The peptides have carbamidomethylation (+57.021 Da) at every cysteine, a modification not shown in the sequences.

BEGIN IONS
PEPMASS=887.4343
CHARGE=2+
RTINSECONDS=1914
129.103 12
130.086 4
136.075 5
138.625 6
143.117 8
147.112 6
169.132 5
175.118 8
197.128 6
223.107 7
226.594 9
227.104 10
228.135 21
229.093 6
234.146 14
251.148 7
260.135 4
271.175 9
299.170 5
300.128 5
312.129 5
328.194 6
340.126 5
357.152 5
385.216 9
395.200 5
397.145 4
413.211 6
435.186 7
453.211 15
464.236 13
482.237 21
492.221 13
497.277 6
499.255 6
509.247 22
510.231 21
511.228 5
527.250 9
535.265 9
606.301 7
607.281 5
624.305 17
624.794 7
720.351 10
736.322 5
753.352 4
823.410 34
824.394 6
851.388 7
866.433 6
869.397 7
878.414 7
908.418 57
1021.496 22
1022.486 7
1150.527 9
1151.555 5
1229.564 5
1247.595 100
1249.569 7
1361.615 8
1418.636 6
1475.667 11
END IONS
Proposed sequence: GLGAGGNPEIGMNAATESK
Confidence: very strong
Mods: none
Molecular formula: C72H120N22O28S
Theoretical neutral mass: 1772.8363 Da
Share of listed intensity explained: 68%
Cleavages seen: 15 of 18
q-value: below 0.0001
Measured neutral mass: 1772.854 Da
Residues whose order the peaks leave open: G1-G3, T16-E17
Matched peaks: 129.103 (y1-H2O); 130.086 (y1-NH3); 143.117 (a2); 147.112 (y1); 227.104 (int(PE)); 228.135 (b3); 229.093 (int(GGN)); 234.146 (y2); 271.175 (a4); 299.170 (b4); 300.128 (int(AGGN)); 385.216 (a6); 395.200 (b6-H2O); 413.211 (b6); 464.236 (y4); 509.247 (b7-H2O); 510.231 (b7-NH3); 527.250 (b7); 535.265 (y5); 606.301 (y6); 607.281 (b8-NH3); 624.305 (b8); 720.351 (y7); 736.322 (b9-NH3); 753.352 (b9); 851.388 (y8); 866.433 (b10); 878.414 (precursor-H2O++); 908.418 (y9); 1021.496 (y10); 1150.527 (y11); 1229.564 (y12-H2O); 1247.595 (y12); 1361.615 (y13); 1418.636 (y14); 1475.667 (y15)

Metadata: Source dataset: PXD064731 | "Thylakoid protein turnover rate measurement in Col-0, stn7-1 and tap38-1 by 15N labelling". Sampled organism(s): Arabidopsis thaliana. Recorded for this sample: strain: Col-0; genotype: wild type; treatment: 15N metabolic labelling. The digestion used trypsin. Setup: Orbitrap Exploris 240, HCD.